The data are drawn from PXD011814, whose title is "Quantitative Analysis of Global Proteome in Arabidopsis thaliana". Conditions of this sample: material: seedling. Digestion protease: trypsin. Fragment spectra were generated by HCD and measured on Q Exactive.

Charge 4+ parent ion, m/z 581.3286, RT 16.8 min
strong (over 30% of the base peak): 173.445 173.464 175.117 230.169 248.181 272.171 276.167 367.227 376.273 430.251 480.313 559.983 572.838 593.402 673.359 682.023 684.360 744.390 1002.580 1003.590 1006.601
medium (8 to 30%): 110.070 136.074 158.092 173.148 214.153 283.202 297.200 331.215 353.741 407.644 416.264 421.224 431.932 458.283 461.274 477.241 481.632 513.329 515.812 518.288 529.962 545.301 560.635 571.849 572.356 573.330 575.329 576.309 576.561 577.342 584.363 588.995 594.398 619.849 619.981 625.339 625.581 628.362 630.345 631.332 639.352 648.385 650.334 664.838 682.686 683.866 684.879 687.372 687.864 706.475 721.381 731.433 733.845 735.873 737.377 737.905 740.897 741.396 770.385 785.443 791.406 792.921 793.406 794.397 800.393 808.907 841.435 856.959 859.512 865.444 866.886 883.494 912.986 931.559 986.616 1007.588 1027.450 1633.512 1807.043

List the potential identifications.
- (tmt)-HIILENNDNK(tmt)PVTNSR (0.99)

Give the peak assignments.
mz,ion
110.070,H immonium
158.092,y1-NH3
175.117,y1
230.169,tag ion
297.200,b3++
353.741,b4++
367.227,b1
477.241,y4
480.313,b2
515.812,y7++
572.838,y8++
576.309,y5
593.402,b3
630.345,y9++
673.359,y6
687.372,y10++
706.475,b4
735.873,y11-NH3++
744.390,y11++
800.393,y12-NH3++
808.907,y12++
856.959,y13-NH3++
865.444,y13++
912.986,y14-H2O++
931.559,b6-H2O